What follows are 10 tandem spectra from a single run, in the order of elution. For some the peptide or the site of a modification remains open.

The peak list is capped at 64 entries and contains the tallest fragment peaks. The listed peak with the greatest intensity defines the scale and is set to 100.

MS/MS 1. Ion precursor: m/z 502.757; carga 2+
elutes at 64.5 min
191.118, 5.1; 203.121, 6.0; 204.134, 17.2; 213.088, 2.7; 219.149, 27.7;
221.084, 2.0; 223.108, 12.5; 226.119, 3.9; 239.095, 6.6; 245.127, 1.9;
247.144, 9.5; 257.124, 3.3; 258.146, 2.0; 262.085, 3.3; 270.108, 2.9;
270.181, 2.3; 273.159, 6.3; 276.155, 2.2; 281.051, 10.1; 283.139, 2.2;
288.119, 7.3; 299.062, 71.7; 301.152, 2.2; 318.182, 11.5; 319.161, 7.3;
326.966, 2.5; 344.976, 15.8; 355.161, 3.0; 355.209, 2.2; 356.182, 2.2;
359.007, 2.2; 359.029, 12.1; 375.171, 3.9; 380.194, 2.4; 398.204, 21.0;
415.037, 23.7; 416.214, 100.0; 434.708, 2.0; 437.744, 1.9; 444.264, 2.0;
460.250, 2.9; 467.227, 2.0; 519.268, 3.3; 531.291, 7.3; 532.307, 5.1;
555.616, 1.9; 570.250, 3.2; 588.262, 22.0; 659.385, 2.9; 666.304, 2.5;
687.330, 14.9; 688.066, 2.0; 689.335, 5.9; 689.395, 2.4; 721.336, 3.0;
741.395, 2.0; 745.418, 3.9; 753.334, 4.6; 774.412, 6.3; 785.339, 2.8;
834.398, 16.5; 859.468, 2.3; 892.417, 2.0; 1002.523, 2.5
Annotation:
* 204.134 = y(2)
* 270.108 = internal GDP
* 301.152 = y(3)-H2O
* 318.182 = b(3)
* 319.161 = y(3)
* 398.204 = y(4)-H2O
* 416.214 = y(4)
* 570.250 = y(6)-H2O
* 588.262 = y(6)
* 687.330 = y(7)
* 834.398 = y(8)
Sequence: AVFVGDPN[+0.9840]GK
Estimated confidence: very high
Formula: C45H69N11O15
Share of listed intensity explained: 40%
Bonds covered: 6 of 9
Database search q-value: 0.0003
From protein: Peroxiredoxin (CT1747, Q8KBN8)
Organism: Chlorobaculum tepidum

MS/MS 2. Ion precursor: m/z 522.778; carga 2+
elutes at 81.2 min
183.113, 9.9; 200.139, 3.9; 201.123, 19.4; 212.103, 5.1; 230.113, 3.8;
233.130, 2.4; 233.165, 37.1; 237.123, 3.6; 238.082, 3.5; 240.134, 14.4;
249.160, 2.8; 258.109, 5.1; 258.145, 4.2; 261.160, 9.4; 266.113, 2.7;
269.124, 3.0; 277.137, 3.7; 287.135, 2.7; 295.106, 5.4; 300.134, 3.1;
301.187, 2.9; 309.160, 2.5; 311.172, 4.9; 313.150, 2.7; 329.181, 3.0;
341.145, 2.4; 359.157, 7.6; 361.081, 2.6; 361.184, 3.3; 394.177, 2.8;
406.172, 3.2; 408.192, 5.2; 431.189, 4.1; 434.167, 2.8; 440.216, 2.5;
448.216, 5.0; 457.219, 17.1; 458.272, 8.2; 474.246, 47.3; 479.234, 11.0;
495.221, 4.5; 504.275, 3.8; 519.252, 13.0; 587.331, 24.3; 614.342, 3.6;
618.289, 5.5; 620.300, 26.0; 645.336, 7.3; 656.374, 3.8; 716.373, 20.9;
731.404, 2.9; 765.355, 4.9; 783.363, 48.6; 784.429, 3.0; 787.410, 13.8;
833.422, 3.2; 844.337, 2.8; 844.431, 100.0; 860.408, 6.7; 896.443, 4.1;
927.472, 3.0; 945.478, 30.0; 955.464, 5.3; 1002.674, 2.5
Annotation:
* 183.113 = b(2)-H2O
* 201.123 = b(2)
* 212.103 = internal TGA-H2O
* 230.113 = internal TGA
* 240.134 = b(3)-H2O
* 258.109 = internal GAE
* 258.145 = b(3)
* 300.134 = internal PW[+15.9949]
* 301.187 = a(4)
* 311.172 = b(4)-H2O
* 329.181 = b(4)
* 359.157 = internal TGAE
* 440.216 = b(5)-H2O
* 457.219 = y(3)-NH3
* 474.246 = y(3)
* 587.331 = y(4)
* 716.373 = y(5)
* 787.410 = y(6)
* 844.431 = y(7)
* 927.472 = y(8)-H2O
* 945.478 = y(8)
Sequence: VTGAEIPW[+15.9949]R
Estimated confidence: moderate

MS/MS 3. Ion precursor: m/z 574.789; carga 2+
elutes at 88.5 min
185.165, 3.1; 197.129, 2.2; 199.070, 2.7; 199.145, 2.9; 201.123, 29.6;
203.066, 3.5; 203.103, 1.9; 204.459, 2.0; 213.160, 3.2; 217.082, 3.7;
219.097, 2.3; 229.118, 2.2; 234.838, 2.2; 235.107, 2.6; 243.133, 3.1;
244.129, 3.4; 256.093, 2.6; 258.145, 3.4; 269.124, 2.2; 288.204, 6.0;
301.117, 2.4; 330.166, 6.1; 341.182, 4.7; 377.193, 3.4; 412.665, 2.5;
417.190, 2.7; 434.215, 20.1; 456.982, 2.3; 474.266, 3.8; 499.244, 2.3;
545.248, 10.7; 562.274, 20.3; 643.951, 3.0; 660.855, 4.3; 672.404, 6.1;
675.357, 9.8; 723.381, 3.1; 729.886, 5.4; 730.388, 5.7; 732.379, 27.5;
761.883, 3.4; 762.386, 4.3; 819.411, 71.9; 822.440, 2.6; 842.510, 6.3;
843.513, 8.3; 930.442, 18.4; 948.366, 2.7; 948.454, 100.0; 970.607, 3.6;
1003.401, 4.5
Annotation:
* 199.070 = internal ES-H2O
* 201.123 = b(2)
* 217.082 = internal ES
* 243.133 = internal IE
* 258.145 = internal SGL
* 330.166 = b(3)
* 377.193 = y(2)
* 434.215 = y(3)
* 545.248 = y(4)-NH3
* 562.274 = y(4)
* 675.357 = y(5)
* 732.379 = y(6)
* 819.411 = y(7)
* 930.442 = y(8)-H2O
* 948.454 = y(8)
Sequence: SIESGLQGW[+15.9949]R
Estimated confidence: moderate

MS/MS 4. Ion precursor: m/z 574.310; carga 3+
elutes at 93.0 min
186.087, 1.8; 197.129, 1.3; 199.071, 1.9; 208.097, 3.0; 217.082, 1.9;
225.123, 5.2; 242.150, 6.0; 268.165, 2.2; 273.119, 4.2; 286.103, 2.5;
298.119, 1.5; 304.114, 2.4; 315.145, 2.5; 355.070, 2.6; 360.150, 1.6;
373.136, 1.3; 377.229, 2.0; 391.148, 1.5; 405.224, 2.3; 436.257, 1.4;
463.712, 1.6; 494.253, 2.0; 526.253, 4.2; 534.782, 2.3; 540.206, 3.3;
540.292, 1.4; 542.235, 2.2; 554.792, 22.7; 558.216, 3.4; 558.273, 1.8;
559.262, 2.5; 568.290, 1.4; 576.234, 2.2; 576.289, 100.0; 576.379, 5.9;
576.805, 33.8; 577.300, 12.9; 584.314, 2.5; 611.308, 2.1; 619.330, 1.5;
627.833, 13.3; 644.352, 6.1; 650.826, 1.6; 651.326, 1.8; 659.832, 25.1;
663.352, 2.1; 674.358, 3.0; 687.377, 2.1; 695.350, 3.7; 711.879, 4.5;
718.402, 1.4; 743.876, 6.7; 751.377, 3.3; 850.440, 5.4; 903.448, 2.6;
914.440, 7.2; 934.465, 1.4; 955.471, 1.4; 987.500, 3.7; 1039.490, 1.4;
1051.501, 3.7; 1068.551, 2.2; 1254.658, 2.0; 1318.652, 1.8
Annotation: no assignments
Sequence: no reliable match

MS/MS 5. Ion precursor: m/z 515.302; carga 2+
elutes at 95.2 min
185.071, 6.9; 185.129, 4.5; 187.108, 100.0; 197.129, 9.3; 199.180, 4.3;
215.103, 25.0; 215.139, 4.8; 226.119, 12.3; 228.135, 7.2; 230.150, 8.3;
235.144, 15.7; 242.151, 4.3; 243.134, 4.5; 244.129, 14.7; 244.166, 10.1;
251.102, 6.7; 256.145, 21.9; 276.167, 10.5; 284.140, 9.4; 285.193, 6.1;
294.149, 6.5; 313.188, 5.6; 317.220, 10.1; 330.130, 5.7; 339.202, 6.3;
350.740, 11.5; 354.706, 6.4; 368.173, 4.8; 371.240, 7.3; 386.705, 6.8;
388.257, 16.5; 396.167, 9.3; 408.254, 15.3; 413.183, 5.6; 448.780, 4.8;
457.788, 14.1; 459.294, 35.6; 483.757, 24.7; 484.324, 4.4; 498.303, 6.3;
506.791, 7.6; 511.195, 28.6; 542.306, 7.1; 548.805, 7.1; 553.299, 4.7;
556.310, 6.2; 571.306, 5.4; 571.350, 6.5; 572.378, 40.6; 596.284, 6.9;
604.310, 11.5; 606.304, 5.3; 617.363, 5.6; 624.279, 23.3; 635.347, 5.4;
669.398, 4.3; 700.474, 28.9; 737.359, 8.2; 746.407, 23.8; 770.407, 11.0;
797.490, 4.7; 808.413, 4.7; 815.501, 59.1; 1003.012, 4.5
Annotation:
* 185.129 = internal LA
* 187.108 = a(2)
* 215.103 = b(2)
* 230.150 = y(5)++
* 242.151 = internal AGL
* 244.129 = internal DK
* 313.188 = internal LAAG
* 317.220 = y(3)
* 330.130 = b(3)
* 350.740 = y(7)++
* 388.257 = y(4)
* 408.254 = y(8)++
* 448.780 = y(9)-H2O++
* 457.788 = y(9)++
* 459.294 = y(5)
* 506.791 = p-NH3++
* 553.299 = b(5)-H2O
* 571.306 = b(5)
* 572.378 = y(6)
* 700.474 = y(7)
* 770.407 = b(8)
* 797.490 = y(8)-H2O
* 815.501 = y(8)
Sequence: DVDKLAAGLK
Estimated confidence: very high
Formula: C45H80N12O15
Share of listed intensity explained: 54%
Bonds covered: 8 of 9
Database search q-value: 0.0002
From protein: Large ribosomal subunit protein uL10 (rplJ, Q8KG17)
Organism: Chlorobaculum tepidum

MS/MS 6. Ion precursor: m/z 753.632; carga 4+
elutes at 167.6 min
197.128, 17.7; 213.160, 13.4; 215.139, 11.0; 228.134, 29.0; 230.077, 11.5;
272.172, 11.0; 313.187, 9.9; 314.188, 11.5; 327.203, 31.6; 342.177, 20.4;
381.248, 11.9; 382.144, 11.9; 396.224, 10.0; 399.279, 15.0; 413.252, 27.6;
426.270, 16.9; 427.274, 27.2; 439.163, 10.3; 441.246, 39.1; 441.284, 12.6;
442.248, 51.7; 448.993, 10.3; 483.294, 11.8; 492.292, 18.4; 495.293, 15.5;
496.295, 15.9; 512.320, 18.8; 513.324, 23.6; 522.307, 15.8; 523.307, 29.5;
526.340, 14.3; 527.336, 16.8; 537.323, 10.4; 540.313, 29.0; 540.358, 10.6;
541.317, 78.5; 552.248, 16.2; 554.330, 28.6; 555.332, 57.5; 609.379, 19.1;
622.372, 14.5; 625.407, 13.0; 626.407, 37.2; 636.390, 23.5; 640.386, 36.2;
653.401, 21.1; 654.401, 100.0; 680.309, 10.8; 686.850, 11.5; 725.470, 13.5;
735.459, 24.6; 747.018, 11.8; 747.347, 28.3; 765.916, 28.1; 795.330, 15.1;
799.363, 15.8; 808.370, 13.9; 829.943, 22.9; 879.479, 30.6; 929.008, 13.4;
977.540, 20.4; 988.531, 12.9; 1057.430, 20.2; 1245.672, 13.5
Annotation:
* 382.144 = b(3)
* 439.163 = b(4)
* 552.248 = b(5)
* 680.309 = b(6)
* 765.916 = y(13)++
* 795.330 = b(7)
* 829.943 = y(14)++
* 879.479 = y(15)++
* 929.008 = y(16)++
* 977.540 = y(17)++
* 1057.430 = b(9)
Sequence: M[+15.9949]SFGIQDFDPVVQAEINRPQSFELVK selected as M+1
Estimated confidence: high
Formula: C135H208N34O42S
Share of listed intensity explained: 14%
Bonds covered: 10 of 25
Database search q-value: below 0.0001
From protein: Coproporphyrinogen-III oxidase (hemN, Q8KFF5)
Organism: Chlorobaculum tepidum

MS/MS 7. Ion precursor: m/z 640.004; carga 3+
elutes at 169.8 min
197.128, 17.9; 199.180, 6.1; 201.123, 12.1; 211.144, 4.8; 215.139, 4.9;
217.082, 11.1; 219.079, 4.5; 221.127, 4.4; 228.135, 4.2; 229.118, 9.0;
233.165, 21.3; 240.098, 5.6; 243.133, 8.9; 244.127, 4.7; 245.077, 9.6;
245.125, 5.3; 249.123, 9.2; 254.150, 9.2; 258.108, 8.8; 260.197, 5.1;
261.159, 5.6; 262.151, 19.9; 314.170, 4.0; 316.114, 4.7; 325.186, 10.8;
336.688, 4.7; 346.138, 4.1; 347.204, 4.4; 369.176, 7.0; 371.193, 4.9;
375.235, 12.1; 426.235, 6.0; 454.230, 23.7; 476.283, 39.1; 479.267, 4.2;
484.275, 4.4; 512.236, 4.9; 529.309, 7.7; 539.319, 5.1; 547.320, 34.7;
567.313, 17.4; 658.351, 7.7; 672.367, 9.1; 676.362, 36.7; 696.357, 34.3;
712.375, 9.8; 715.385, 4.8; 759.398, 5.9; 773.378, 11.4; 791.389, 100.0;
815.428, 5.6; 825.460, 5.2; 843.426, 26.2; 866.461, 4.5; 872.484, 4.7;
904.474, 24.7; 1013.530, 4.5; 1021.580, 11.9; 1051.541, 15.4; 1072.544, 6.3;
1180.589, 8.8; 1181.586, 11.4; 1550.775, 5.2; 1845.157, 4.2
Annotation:
* 197.128 = internal PV
* 201.123 = internal LS
* 211.144 = internal IP
* 215.139 = internal TL
* 217.082 = internal DE-CO
* 228.135 = internal VGA
* 229.118 = internal ID
* 233.165 = internal FI-CO
* 240.098 = internal GAE-H2O
* 243.133 = internal EL
* 245.077 = internal DE
* 245.125 = y(2)-NH3
* 254.150 = internal PVG
* 258.108 = internal GAE
* 261.159 = internal FI
* 262.151 = y(2)
* 314.170 = internal AEL
* 316.114 = internal DEA
* 325.186 = internal PVGA
* 371.193 = internal GAEL
* 375.235 = y(3)
* 454.230 = internal PVGAE
* 476.283 = y(4)
* 529.309 = y(5)-H2O
* 547.320 = y(5)
* 567.313 = internal PVGAEL
* 658.351 = y(6)-H2O
* 676.362 = y(6)
* 773.378 = y(7)-H2O
* 791.389 = y(7)
* 866.461 = b(9)
* 904.474 = y(8)
* 1013.530 = b(10)
* 1051.541 = y(9)
* 1180.589 = y(10)
* 1181.586 = y(10) iso1
* 1550.775 = y(14)
Sequence: GIPVGAELEFIDEATLSR selected as M+1
Estimated confidence: very high
Formula: C85H137N21O29
Share of listed intensity explained: 73%
Bonds covered: 10 of 17
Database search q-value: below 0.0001
From protein: Recombination protein RecR (recR, Q8KE84)
Organism: Chlorobaculum tepidum

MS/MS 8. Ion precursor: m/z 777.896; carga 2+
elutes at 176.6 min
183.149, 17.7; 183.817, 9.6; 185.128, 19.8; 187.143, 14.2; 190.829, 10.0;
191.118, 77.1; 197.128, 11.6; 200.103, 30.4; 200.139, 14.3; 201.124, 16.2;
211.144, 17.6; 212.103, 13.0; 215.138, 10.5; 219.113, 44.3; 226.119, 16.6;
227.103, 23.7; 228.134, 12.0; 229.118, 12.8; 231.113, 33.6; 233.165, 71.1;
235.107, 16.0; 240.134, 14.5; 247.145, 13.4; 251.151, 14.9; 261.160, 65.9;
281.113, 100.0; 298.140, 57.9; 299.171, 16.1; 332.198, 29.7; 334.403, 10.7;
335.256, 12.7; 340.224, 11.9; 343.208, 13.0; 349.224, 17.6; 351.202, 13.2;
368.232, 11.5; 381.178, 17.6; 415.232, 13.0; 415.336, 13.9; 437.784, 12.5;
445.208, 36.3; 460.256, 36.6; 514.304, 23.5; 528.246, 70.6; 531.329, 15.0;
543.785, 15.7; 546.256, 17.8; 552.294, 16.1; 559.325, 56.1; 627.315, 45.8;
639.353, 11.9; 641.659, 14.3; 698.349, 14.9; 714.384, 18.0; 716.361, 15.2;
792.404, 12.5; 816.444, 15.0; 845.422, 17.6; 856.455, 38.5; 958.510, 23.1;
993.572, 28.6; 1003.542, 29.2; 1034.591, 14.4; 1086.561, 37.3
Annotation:
* 233.165 = a(2)
* 261.160 = b(2)
* 281.113 = y(2)
* 298.140 = internal PAE
* 299.171 = internal AQV
* 332.198 = b(3)
* 445.208 = internal PAEF
* 460.256 = b(4)
* 531.329 = a(5)
* 546.256 = internal PAEFT
* 559.325 = b(5)
* 639.353 = b(6)-NH3
* 856.455 = b(8)
* 1086.561 = b(10)-H2O
Sequence: FLAQVPAEFTVAFD
Estimated confidence: very high
Formula: C75H107N15O21
Share of listed intensity explained: 37%
Bonds covered: 6 of 13
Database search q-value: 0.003
From protein: Thiol:disulfide interchange protein DsbE, putative (CT1072, Q8KDH8)
Organism: Chlorobaculum tepidum

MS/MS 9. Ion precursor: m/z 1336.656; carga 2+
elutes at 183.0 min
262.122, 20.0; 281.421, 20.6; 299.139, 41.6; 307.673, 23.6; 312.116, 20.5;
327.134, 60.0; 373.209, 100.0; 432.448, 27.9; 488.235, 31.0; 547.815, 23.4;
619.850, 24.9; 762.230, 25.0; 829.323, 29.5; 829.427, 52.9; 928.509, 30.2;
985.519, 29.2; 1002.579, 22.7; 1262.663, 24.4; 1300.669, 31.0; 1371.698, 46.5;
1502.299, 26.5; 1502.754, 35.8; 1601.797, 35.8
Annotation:
* 299.139 = a(2)
* 327.134 = b(2)
* 373.209 = y(3)
* 488.235 = y(4)
* 829.427 = y(7)
* 928.509 = y(8)
* 985.519 = y(9)
* 1300.669 = y(12)
* 1371.698 = y(13)
* 1502.754 = y(14)
* 1601.797 = y(15)
Sequence: YYITSDDLVVMASEVGVLDIDPEK selected as M+1
Estimated confidence: high
Formula: C119H187N25O42S
Share of listed intensity explained: 63%
Bonds covered: 10 of 23
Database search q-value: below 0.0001
From protein: Glutamate synthase [NADPH] large chain (gltB, Q8KFC6)
Organism: Chlorobaculum tepidum

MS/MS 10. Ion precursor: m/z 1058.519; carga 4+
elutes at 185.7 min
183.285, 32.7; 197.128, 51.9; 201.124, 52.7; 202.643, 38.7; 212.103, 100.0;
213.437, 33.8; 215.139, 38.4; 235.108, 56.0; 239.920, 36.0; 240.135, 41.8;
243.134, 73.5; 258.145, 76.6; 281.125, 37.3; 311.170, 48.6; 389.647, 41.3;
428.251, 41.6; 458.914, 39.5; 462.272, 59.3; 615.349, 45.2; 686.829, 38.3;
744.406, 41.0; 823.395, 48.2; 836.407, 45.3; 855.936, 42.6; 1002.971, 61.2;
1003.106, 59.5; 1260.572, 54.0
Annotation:
* 201.124 = b(2)
* 240.135 = b(3)-H2O
* 258.145 = b(3)
* 311.170 = internal NPV
* 428.251 = b(5)
* 615.349 = y(6)
* 686.829 = b(13)++
Sequence: SIGVAEM[+15.9949]DGHFVISFLEAPNPAANASMEEWTLALKNPVSA selected as M+1
Estimated confidence: low
Competing matches: SIGVAEMDGHFVISFLEAPNPAANASM[+15.9949]EEWTLALKNPVSA selected as M+1 - very low

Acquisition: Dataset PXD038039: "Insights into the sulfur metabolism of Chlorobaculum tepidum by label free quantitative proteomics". The sample was obtained from Chlorobaculum tepidum TLS. Recorded for this sample: material: whole cell lysate; time: 40 hours post incubation. The proteins were cleaved with trypsin. Fragmentation was done with HCD.